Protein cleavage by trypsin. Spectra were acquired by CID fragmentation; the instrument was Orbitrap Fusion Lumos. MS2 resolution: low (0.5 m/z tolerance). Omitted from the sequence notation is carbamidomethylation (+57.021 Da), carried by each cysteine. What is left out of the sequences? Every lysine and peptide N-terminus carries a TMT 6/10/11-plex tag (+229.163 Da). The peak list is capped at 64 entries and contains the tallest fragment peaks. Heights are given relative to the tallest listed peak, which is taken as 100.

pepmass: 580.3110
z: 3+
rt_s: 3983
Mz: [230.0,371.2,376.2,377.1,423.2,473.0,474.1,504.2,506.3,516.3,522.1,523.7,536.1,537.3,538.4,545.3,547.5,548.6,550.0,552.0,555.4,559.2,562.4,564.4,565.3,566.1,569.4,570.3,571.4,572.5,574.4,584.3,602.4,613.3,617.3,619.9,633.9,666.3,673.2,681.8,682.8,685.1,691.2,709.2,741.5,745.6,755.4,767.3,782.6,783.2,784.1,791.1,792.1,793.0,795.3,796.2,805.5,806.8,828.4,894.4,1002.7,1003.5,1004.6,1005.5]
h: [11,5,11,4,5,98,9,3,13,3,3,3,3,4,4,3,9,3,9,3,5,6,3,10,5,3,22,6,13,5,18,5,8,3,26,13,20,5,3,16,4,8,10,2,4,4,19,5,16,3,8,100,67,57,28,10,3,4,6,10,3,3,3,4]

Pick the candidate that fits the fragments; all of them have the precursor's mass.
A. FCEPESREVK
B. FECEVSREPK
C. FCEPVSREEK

(B)
Compare the matched b and y ions: 6 for A, 15 for B and 7 for C.

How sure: 99%
Explained peaks: 376.2 = y1, 602.4 = y3, 423.2 = y5(2+), 473.0 = y6(2+), 537.3 = y7(2+), 617.3 = y8(2+), 681.8 = y9(2+), 506.3 = b2, 666.3 = b3, 795.3 = b4, 894.4 = b5, 569.4 = b7(2+), 633.9 = b8(2+), 584.3 = y3-H2O, 767.3 = a4, 574.4 = p-H2O(3+), 796.2 = b4 13C